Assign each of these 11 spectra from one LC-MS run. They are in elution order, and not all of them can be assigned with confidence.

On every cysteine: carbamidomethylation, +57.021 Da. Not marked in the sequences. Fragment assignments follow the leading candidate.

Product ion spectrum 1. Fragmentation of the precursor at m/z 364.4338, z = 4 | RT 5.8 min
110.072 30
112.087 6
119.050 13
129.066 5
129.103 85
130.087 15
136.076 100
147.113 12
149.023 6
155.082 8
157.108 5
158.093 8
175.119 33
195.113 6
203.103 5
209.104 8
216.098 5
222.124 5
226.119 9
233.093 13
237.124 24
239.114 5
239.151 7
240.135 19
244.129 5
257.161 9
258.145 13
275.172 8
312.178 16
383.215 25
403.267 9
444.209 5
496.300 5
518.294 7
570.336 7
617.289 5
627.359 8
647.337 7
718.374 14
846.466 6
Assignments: 129.103 y1-H2O | 130.087 y1-NH3 | 136.076 imm(Y) | 147.113 y1 | 237.124 a2 | 257.161 y2-H2O | 258.145 y2-NH3 | 275.172 y2 | 403.267 y3 | 444.209 KAED internal | 518.294 y4 | 647.337 y5 | 718.374 y6 | 846.466 y7
Top candidate: TYNTEKAEDKQK (secure, 99%)
Backbone bonds with an ion: 7 of 11 | Species: Mus musculus

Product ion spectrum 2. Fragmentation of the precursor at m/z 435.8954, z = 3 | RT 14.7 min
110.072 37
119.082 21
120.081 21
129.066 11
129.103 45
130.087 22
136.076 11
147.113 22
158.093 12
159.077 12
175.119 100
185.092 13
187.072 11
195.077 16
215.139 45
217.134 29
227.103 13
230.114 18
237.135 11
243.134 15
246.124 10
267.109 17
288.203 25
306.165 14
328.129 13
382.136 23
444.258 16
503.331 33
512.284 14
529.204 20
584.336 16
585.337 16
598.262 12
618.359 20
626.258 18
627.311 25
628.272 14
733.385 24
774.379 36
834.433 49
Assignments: 158.093 y1-NH3 | 175.119 y1 | 215.139 a2 | 243.134 b2 | 288.203 y2 | 503.331 y4 | 618.359 y5 | 733.385 y6 | 834.433 y7
Top candidate: LETQTDDSKLR (secure, 99%)
Backbone bonds with an ion: 7 of 10

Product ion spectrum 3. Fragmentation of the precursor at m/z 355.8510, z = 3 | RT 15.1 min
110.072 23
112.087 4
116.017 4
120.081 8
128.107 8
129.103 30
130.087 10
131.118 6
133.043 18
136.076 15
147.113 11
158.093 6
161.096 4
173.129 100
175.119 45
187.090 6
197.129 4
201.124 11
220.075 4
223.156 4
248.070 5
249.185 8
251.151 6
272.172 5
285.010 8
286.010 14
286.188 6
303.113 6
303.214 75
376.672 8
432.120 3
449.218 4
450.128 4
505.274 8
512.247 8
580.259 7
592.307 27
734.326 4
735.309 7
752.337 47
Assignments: 112.087 imm(R-NH3) | 133.043 imm(C(cam)) | 158.093 y1-NH3 | 173.129 a2 | 175.119 y1 | 201.124 b2 | 220.075 CS-CO internal | 248.070 CS internal | 286.188 y2-NH3 | 303.214 y2 | 376.672 y6²⁺ | 450.128 CSSD internal | 505.274 y4 | 592.307 y5 | 734.326 y6-H2O | 735.309 y6-NH3 | 752.337 y6
Top candidate: ISICSSDKR (secure, 99%)
Backbone bonds with an ion: 6 of 8 | Species: Mus musculus

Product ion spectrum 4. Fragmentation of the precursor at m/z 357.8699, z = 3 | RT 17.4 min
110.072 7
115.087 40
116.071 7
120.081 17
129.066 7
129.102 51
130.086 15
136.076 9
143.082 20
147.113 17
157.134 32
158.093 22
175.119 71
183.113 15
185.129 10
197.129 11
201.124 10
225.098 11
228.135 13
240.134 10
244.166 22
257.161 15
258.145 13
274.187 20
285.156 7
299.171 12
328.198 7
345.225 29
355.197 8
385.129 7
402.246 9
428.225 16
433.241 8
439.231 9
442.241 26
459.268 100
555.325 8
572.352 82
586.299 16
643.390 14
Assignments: 158.093 y1-NH3 | 175.119 y1 | 402.246 y3 | 428.225 b4
Top candidate: RAAELEVQR (probable, 85%)
Backbone bonds with an ion: 3 of 8 | Species: Mus musculus

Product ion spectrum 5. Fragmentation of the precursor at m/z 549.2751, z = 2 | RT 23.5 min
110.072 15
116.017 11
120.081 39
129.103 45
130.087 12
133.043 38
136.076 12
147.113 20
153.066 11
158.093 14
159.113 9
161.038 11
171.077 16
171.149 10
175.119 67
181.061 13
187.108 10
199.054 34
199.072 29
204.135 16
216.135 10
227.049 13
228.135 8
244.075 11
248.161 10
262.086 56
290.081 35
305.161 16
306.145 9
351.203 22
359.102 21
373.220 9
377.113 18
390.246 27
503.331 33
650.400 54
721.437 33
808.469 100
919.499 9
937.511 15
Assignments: 120.081 imm(F) | 133.043 a1 | 158.093 y1-NH3 | 175.119 y1 | 216.135 SK internal | 262.086 a2 | 290.081 b2 | 306.145 SAF internal | 359.102 b3-H2O | 373.220 y3-NH3 | 377.113 b3 | 390.246 y3 | 503.331 y4 | 650.400 y5 | 721.437 y6 | 808.469 y7 | 919.499 y8-H2O | 937.511 y8
Top candidate: CESAFLSKR (secure, 99%)
Backbone bonds with an ion: 7 of 8 | Species: Mus musculus

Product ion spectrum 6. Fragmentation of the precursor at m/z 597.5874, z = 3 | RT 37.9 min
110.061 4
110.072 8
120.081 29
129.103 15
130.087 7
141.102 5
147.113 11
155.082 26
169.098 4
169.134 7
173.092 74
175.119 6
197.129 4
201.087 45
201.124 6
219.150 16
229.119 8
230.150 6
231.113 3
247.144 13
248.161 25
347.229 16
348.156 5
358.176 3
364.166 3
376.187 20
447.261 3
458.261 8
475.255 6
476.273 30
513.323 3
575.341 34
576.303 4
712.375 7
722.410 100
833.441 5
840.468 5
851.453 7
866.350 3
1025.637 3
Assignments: 110.072 imm(H) | 129.103 y1-H2O | 130.087 y1-NH3 | 147.113 y1 | 364.166 y3 | 866.350 y7
Top candidate: SCASPVWHCDQVCGK (uncertain, 60%)

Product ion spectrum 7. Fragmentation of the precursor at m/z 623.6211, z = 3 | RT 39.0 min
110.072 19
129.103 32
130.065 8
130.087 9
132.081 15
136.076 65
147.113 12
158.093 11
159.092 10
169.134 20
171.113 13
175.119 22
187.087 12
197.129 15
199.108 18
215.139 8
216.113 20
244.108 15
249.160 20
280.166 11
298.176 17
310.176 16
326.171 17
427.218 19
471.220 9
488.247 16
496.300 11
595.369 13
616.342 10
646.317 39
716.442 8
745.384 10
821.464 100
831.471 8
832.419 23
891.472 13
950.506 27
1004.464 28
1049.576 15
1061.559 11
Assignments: 110.072 imm(H) | 129.103 y1-H2O | 130.087 y1-NH3 | 136.076 imm(Y) | 147.113 y1 | 249.160 a2 | 310.176 y2
Top candidate: IYQQHCGGENLCVYK (uncertain, 60%)

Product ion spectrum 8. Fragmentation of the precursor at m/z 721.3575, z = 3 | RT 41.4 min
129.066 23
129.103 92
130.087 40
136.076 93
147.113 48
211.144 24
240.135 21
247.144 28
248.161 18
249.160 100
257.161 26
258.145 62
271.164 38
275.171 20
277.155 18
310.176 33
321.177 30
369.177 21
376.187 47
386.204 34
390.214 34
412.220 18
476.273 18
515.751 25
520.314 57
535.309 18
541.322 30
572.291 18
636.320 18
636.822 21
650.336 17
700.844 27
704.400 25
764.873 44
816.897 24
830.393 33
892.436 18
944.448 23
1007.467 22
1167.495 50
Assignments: 129.103 y1-H2O | 130.087 y1-NH3 | 147.113 y1 | 257.161 y2-H2O | 258.145 y2-NH3 | 271.164 b4²⁺ | 275.171 y2 | 386.204 y3-H2O | 515.751 b9²⁺ | 541.322 b4 | 572.291 b10²⁺ | 636.320 b11²⁺ | 636.822 b11²⁺ isotope | 700.844 b12²⁺ | 764.873 b13²⁺ | 830.393 b14²⁺ | 944.448 b16²⁺
Top candidate: RRLDGESSELQEQMVEQK (secure, 99%)
Backbone bonds with an ion: 9 of 17 | Species: Mus musculus
Probably mixed in: YICDNQDTISSK (2+), giving 277.155 b2 | 321.177 y3 | 535.309 y5 | 650.336 y6 | 892.436 y8 | 1007.467 y9 | 1167.495 y10

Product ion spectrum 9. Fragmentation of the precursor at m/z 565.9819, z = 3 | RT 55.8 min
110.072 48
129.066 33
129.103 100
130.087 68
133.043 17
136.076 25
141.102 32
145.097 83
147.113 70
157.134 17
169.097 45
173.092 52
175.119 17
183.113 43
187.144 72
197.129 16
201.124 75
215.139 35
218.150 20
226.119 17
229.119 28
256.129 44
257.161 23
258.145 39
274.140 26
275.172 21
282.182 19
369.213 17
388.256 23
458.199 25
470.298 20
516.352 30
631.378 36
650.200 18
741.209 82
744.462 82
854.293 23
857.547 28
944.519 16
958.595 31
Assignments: 129.103 y1-H2O | 130.087 y1-NH3 | 147.113 y1 | 201.124 a2 | 229.119 b2 | 257.161 y2-H2O | 258.145 y2-NH3 | 275.172 y2 | 282.182 LPA internal | 388.256 y3 | 944.519 y8
Top candidate: EVLPALEGNKEQIQK (probable, 90%)
Backbone bonds with an ion: 5 of 14 | Species: Mus musculus

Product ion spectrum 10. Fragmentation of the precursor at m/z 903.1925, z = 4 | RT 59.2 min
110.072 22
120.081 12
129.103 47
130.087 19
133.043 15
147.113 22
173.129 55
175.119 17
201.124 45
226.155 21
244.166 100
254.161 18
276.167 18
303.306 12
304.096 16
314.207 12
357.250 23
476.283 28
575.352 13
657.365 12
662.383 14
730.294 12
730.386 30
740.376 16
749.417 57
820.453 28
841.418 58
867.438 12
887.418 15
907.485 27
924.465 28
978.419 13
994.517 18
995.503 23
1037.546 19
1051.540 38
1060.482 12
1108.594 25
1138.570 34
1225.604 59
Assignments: 133.043 imm(C(cam)) | 173.129 a2 | 175.119 y1 | 201.124 b2 | 276.167 y2 | 314.207 b3 | 476.283 y4 | 575.352 y5 | 662.383 y6 | 749.417 y7 | 820.453 y8 | 907.485 y9 | 994.517 y10 | 1051.540 y11 | 1138.570 y12 | 1225.604 y13
Top candidate: TVLCGTCGQPADKAAGGAGAQVGGSISSGSSASSVTVTR (probable, 90%)
Backbone bonds with an ion: 14 of 38

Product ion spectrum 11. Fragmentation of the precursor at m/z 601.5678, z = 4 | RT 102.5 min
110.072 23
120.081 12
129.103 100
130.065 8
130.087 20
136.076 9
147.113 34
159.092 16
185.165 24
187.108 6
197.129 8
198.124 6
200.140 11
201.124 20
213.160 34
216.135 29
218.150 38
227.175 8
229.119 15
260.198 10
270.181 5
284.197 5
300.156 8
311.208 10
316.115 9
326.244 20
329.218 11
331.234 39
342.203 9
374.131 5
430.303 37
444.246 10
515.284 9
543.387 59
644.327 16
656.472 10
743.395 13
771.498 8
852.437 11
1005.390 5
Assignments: 129.103 y1-H2O | 130.087 y1-NH3 | 147.113 y1 | 159.092 imm(W) | 185.165 IV-CO internal | 187.108 VS internal | 198.124 b2-H2O | 200.140 y2-H2O | 201.124 y2-NH3 | 213.160 IV internal | 216.135 b2 | 218.150 y2 | 227.175 II internal | 229.119 LD internal | 284.197 VLA internal | 300.156 LDA internal | 311.208 b3-H2O | 316.115 DAE internal | 326.244 IIV internal | 329.218 b3 | 331.234 y3 | 342.203 DII internal | 374.131 DSGN internal | 430.303 y4 | 444.246 b4 | 515.284 b5 | 543.387 y5 | 644.327 b6 | 656.472 y6 | 743.395 b7 | 771.498 y7
Top candidate: SKLDAEVSKWDDSGNDIIVLAK (secure, 99%)
Backbone bonds with an ion: 13 of 21 | Species: Mus musculus

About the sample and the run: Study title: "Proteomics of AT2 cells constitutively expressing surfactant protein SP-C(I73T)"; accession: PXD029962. Sample organism: Mus musculus. Recorded for this sample: strain: C57BL/6J; material: isolated lung alveolar type 2 cells; genotype: Sftpc I73T knock-in (I73T/CreERT). Proteolytic enzyme: trypsin. Fragmentation by HCD; spectra measured on Q Exactive HF.